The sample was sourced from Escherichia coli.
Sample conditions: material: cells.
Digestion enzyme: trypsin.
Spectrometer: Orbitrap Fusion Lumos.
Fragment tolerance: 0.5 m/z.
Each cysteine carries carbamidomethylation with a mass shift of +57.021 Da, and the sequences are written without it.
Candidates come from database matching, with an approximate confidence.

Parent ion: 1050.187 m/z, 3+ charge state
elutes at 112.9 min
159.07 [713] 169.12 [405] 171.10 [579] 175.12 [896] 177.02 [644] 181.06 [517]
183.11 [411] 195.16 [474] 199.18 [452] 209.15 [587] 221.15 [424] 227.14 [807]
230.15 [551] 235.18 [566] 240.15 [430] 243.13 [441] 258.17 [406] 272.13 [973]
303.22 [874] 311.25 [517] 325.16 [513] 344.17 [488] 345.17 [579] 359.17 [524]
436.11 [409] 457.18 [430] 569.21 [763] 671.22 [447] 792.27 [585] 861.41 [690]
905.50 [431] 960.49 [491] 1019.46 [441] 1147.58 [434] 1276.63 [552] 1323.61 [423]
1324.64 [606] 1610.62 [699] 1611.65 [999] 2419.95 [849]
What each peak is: y1 175.12 | y2 303.22 | y4 569.21 | y6 861.41 | y7 960.49 | b2 159.07 | b3 272.13 | b7 671.22 | b4-H2O 325.16 | b11-H2O 1147.58 | b13 or y10 1323.61
ID: SALAQEATQQHGTQGFAVLSYVYEHEKR (prob. 90%)
Modified residues: none
Elemental formula: C138H210N40O45
Backbone bonds with an ion: 8 of 27
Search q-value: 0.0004
From protein: Nickel-responsive regulator (nikR, P0A6Z8)
Location: 38-65
Neutral mass: 3147.539 Da
Residues whose order the peaks leave open: S1-A2, A4-A7, T8-Y21, Y23-E24, H25-E26